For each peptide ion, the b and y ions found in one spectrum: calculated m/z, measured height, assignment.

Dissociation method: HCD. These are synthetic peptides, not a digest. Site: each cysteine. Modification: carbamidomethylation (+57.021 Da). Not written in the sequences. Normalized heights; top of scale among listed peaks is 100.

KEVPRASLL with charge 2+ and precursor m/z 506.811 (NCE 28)
[
132.102	19% (y(1))
245.186	6% (y(2))
258.145	12% (b(2))
357.213	34% (b(3))
384.722	3% (b(7)++)
441.264	31% (b(8)++)
656.409	100% (y(6))
755.477	72% (y(7))
768.436	3% (b(7))
881.520	9% (b(8))
884.520	84% (y(8))
]

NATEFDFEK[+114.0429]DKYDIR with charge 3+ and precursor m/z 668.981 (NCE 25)
[
175.119	2% (y(1))
186.087	27% (b(2))
287.135	6% (b(3))
288.203	42% (y(2))
403.230	2% (y(3))
416.178	3% (b(4))
526.280	2% (y(7)++)
566.293	3% (y(4))
590.801	3% (y(8)++)
664.336	12% (y(9)++)
694.388	3% (y(5))
721.849	18% (y(10)++)
795.383	49% (y(11)++)
809.415	2% (y(6))
859.371	3% (b(13)++)
859.905	47% (y(12)++)
910.429	100% (y(13)++)
945.947	8% (y(14)++)
1051.553	1% (y(7))
]

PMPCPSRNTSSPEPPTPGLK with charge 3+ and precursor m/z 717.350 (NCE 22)
[
229.101	25% (b(2))
355.216	3% (y(7)++)
414.271	3% (y(4))
468.263	8% (y(9)++)
511.779	3% (y(10)++)
608.266	5% (b(11)++)
709.424	11% (y(7))
721.314	6% (b(13)++)
832.934	14% (y(16)++)
868.890	2% (b(16)++)
912.949	3% (y(17)++)
935.520	6% (y(9))
961.475	100% (y(18)++)
1215.525	3% (b(11))
]

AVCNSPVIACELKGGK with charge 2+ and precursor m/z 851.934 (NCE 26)
[
147.113	12% (y(1))
171.113	10% (b(2))
261.156	23% (y(3))
331.143	23% (b(3))
389.251	11% (y(4))
445.186	8% (b(4))
502.335	8% (y(5))
532.218	28% (b(5))
586.329	8% (y(11)++)
629.845	11% (y(12)++)
686.866	6% (y(13)++)
728.340	7% (b(7))
766.882	70% (y(14)++)
791.408	14% (y(7))
816.416	9% (y(15)++)
862.445	42% (y(8))
975.529	31% (y(9))
1171.650	100% (y(11))
1258.682	26% (y(12))
1372.725	22% (y(13))
1532.756	6% (y(14))
]

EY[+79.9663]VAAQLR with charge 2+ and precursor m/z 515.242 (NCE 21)
[
175.119	17% (y(1))
288.203	49% (y(2))
373.080	22% (b(2))
416.262	81% (y(3))
450.721	1% (y(7)++)
472.148	12% (b(3))
487.299	93% (y(4))
543.185	7% (b(4))
558.336	100% (y(5))
614.222	3% (b(5))
657.404	48% (y(6))
742.281	2% (b(6))
855.365	2% (b(7))
900.434	3% (y(7))
]

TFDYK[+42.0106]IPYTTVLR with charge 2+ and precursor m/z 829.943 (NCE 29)
[
175.119	2% (y(1))
249.123	5% (b(2))
364.150	13% (b(3))
488.319	1% (y(4))
527.214	3% (b(4))
589.367	2% (y(5))
697.319	11% (b(5))
752.430	2% (y(6))
810.403	3% (b(6))
849.483	100% (y(7))
962.567	29% (y(8))
1132.672	14% (y(9))
1295.736	4% (y(10))
1410.763	6% (y(11))
]

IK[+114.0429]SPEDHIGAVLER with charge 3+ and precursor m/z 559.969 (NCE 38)
[
175.119	16% (y(1))
304.162	3% (y(2))
356.229	6% (b(2))
417.246	6% (y(3))
443.261	8% (b(3))
447.761	6% (y(8)++)
461.225	4% (b(7)++)
505.275	5% (y(9)++)
516.314	6% (y(4))
546.278	1% (b(9)++)
569.796	2% (y(10)++)
587.351	9% (y(5))
618.323	21% (y(11)++)
644.373	100% (y(6))
661.839	18% (y(12)++)
669.357	1% (b(5))
757.457	37% (y(7))
782.908	3% (y(13)++)
784.384	7% (b(6))
894.516	15% (y(8))
921.442	3% (b(7))
1009.543	8% (y(9))
1138.585	5% (y(10))
1235.638	7% (y(11))
1322.670	1% (y(12))
]

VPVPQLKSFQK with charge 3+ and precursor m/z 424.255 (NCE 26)
[
147.113	2% (y(1))
197.128	16% (b(2))
422.240	1% (y(3))
439.758	1% (y(7)++)
488.285	100% (y(8)++)
509.272	3% (y(4))
537.819	15% (y(9)++)
586.345	29% (y(10)++)
637.367	1% (y(5))
750.451	2% (y(6))
975.562	10% (y(8))
]

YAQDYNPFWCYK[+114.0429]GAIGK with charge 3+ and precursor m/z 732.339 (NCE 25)
[
147.113	6% (y(1))
204.134	40% (y(2))
235.108	48% (b(2))
317.218	13% (y(3))
344.211	2% (y(6)++)
363.166	14% (b(3))
388.255	4% (y(4))
425.743	7% (y(7)++)
445.277	27% (y(5))
478.193	16% (b(4))
505.758	16% (y(8)++)
598.798	24% (y(9)++)
641.257	7% (b(5))
672.332	7% (y(10)++)
687.415	16% (y(6))
720.858	100% (y(11)++)
755.299	28% (b(6))
777.880	36% (y(12)++)
850.478	31% (y(7))
852.352	5% (b(7))
859.411	20% (y(13)++)
916.925	43% (y(14)++)
980.954	46% (y(15)++)
996.441	4% (b(15)++)
999.421	15% (b(8))
1010.509	50% (y(8))
1016.473	31% (y(16)++)
1185.500	3% (b(9))
1196.588	45% (y(9))
1343.656	5% (y(10))
1440.709	24% (y(11))
1554.752	3% (y(12))
]

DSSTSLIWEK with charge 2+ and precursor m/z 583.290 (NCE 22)
[
147.113	24% (y(1))
203.066	56% (b(2))
276.155	26% (y(2))
290.098	8% (b(3))
391.146	6% (b(4))
462.235	82% (y(3))
478.178	4% (b(5))
482.261	21% (y(8)++)
525.777	9% (y(9)++)
575.319	75% (y(4))
591.262	18% (b(6))
688.403	37% (y(5))
704.346	17% (b(7))
775.435	94% (y(6))
876.483	66% (y(7))
963.515	100% (y(8))
1019.468	4% (b(9))
]